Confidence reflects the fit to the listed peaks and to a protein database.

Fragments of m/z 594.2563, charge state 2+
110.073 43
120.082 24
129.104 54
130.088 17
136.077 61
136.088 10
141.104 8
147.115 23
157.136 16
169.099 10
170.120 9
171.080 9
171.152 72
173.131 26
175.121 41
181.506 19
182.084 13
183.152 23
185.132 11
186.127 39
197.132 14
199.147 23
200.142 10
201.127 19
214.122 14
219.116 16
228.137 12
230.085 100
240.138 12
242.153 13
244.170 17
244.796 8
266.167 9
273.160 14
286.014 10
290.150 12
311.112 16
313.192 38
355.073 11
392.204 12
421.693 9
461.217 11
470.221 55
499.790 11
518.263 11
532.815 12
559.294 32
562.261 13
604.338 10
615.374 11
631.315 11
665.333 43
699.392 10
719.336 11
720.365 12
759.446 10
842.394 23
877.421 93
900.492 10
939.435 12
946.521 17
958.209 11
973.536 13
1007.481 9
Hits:
1) YM[Oxidation]PDFVEDR: high, 99%
PTMs: oxidation on M2
Elemental formula: C52H74N12O18S
Calculated mass: 1186.4965 Da
Bonds covered: 5 of 8
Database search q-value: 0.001
Neutral mass: 1186.498 Da
Order not fixed by the main ion series: Y1-M2, P3-D4, V6-E7
Interpreted peaks: 120.082 is imm(F), 136.077 is imm(Y), 175.121 is y1, 290.150 is y2, 311.112 is b2, 518.263 is y4, 562.261 is precursor-CH4SO(2+), 665.333 is y5, 877.421 is y7

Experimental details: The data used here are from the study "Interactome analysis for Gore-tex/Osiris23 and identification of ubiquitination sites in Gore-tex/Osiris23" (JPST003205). Sample organism: Drosophila melanogaster. The digesting enzyme was trypsin.